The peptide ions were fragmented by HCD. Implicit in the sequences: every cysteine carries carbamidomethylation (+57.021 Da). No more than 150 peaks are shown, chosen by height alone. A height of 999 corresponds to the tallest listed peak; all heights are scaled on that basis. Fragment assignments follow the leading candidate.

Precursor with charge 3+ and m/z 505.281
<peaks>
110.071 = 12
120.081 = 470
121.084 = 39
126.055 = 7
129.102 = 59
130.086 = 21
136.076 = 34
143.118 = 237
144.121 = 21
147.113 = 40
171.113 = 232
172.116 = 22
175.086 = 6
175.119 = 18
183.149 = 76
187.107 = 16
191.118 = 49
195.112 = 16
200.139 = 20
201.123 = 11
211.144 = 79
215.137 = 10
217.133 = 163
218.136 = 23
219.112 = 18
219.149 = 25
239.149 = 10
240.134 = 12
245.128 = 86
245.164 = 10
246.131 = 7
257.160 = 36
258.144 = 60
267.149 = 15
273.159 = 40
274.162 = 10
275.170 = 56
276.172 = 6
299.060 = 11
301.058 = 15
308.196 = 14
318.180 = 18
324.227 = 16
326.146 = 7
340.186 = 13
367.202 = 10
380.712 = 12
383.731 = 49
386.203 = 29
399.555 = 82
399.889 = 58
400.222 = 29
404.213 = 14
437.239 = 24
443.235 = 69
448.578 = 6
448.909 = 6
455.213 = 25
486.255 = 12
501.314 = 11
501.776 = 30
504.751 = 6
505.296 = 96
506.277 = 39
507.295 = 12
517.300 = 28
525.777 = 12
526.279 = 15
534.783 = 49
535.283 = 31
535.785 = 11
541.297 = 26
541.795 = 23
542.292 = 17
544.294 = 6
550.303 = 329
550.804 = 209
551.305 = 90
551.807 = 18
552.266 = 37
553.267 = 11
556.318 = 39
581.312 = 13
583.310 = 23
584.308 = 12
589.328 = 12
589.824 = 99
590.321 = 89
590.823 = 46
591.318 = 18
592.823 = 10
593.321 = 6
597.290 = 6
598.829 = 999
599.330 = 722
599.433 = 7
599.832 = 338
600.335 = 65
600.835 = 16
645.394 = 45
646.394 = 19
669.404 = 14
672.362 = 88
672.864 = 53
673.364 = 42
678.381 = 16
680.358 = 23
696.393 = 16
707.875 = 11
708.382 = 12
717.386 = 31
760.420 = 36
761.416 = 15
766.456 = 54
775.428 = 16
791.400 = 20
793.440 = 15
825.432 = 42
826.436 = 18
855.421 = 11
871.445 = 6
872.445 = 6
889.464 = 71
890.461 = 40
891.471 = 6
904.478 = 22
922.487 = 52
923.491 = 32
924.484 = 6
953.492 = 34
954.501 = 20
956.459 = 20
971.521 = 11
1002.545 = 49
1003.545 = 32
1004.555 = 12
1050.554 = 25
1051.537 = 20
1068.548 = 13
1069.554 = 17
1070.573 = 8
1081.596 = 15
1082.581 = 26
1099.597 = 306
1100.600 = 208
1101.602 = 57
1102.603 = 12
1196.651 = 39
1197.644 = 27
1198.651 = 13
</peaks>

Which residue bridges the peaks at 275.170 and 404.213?
Gap of 129.043 observed, consistent with residue mass 129.043 for glutamate (E).

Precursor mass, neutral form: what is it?
Mass (neutral) 1512.821 Da, computed as (m/z − 1.00728) × 3.

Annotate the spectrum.
imm(F) (120.081) | imm(F) iso1 (121.084) | y1-H2O (129.102) | y1-NH3 (130.086) | a2 (143.118) | a2 iso1 (144.121) | y1 (147.113) | b2 (171.113) | b2 iso1 (172.116) | PL-CO internal (183.149) | AF-CO internal (191.118) | PP internal (195.112) | PL internal (211.144) | FP-CO internal (217.133) | FP-CO internal iso1 (218.136) | AF internal (219.112) | FP internal (245.128) | FP internal iso1 (246.131) | y2-H2O (257.160) | y2-NH3 (258.144) | y2 (275.170) | y2 iso1 (276.172) | PPL internal (308.196) | b3 (318.180) | PLE internal (340.186) | y6++ (380.712) | y3-H2O (386.203) | y10+++ (399.555) | y10+++ iso1 (399.889) | y10+++ iso2 (400.222) | y3 (404.213) | PPLE internal (437.239) | y11+++ (448.578) | y11+++ iso1 (448.909) | PLED internal (455.213) | LEDK internal (486.255) | y8++ (501.776) | y4 (517.300) | y9-H2O++ (541.297) | y9-H2O++ iso1 (541.795) | y9++ (550.303) | y9++ iso1 (550.804) | y9++ iso2 (551.305) | y9++ iso3 (551.807) | PPLED internal (552.266) | PPLED internal iso1 (553.267) | PLEDK internal (583.310) | PLEDK internal iso1 (584.308) | y10-H2O++ (589.824) | y10-H2O++ iso1 (590.321) | y10-H2O++ iso2 (590.823) | y10++ (598.829) | y10++ iso1 (599.330) | y10++ iso2 (599.832) | y10++ iso3 (600.335) | y5 (645.394) | y5 iso1 (646.394) | y11++ (672.362) | y11++ iso1 (672.864) | y11++ iso2 (673.364) | PPLEDK internal (680.358) | PLEDKL internal (696.393) | y12++ (707.875) | y12++ iso1 (708.382) | y6 (760.420) | y7-H2O (871.445) | y7-H2O iso1 (872.445) | y7 (889.464) | y7 iso1 (890.461) | y7 iso2 (891.471) | y8 (1002.545) | y8 iso1 (1003.545) | y8 iso2 (1004.555) | y9-H2O (1081.596) | y9-NH3 (1082.581) | y9 (1099.597) | y9 iso1 (1100.600) | y9 iso2 (1101.602) | y9 iso3 (1102.603) | y10 (1196.651)

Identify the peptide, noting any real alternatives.
VAFPPLEDKLEQK
Est. probability: 99%
Close rivals: none found